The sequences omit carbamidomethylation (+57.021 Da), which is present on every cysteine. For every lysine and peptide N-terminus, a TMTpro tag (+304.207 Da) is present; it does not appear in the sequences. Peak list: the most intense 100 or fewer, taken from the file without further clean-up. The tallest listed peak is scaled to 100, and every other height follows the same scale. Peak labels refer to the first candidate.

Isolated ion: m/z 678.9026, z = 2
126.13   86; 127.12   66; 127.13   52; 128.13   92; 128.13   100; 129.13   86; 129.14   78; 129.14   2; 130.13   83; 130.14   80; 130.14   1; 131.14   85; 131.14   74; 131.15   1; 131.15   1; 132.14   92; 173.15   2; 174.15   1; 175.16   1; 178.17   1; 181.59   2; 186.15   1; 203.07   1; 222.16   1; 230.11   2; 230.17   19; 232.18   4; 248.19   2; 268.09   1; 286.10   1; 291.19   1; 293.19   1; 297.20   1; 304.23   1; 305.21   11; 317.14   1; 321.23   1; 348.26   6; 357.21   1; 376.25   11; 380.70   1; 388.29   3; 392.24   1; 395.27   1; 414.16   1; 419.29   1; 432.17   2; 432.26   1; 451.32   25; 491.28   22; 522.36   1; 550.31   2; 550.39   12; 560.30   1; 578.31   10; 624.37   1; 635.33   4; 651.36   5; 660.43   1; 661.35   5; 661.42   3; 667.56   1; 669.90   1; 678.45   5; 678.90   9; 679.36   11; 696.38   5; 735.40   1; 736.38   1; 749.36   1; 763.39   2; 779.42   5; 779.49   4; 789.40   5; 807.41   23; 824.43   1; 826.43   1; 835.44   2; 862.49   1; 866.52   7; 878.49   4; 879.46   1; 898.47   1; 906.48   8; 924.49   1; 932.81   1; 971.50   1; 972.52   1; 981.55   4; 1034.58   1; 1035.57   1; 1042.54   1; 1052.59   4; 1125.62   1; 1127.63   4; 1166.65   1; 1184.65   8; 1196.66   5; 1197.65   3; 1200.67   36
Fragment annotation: y1 at 451.32 | y2 at 550.39 | y4 at 779.49 | y5 at 866.52 | y6 at 981.55 | b1 at 376.25 | b2 at 491.28 | b3 at 578.31 | b5 at 807.41 | b6 at 906.48 | y3-H2O at 660.43 | y3-NH3 at 661.42 | b3-H2O at 560.30 | b4-H2O at 661.35 | b5-H2O at 789.40 | a1 at 348.26 | a3 at 550.31 | a5 at 779.42 | a6 at 878.49 | precursor-H2O²⁺ at 669.90 | precursor²⁺ at 678.90 | int. DS at 203.07 | int. TQ at 230.11 | int. STQ at 317.14 | int. DSTQ at 432.17 | intact tag at 305.21 | tag reporter at 126.13 | tag reporter at 127.12 | tag reporter at 127.13 | tag reporter at 128.13 | tag reporter at 128.13 | tag reporter at 129.13 | tag reporter at 129.14 | tag reporter at 129.14 | tag reporter at 130.13 | tag reporter at 130.14 | tag reporter at 130.14 | tag reporter at 131.14 | tag reporter at 131.14 | tag reporter at 131.15 | tag reporter at 131.15 | tag reporter at 132.14
Matches:
  ADSTQVK [98%]
PTMs: only the fixed ones
Molecular formula: C46[13C]14H103N11[15N]4O19
Mass error: +0.1 ppm
Intensity explained: 88%
Bonds covered: 5 of 6
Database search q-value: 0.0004
Protein: Cation-independent mannose-6-phosphate receptor (Igf2r, Q07113)
Residues: 382-388
Protein's organism: Mus musculus
Neutral mass: 1355.791 Da
Residues the ladder does not order: T4-Q5

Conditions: In terms of species, the sample is from Mus musculus. Sample details: material: chondrocytes; extract: total protein (unenriched); fraction: 01. Cleavage enzyme: trypsin. Source instrument: Orbitrap Fusion Lumos.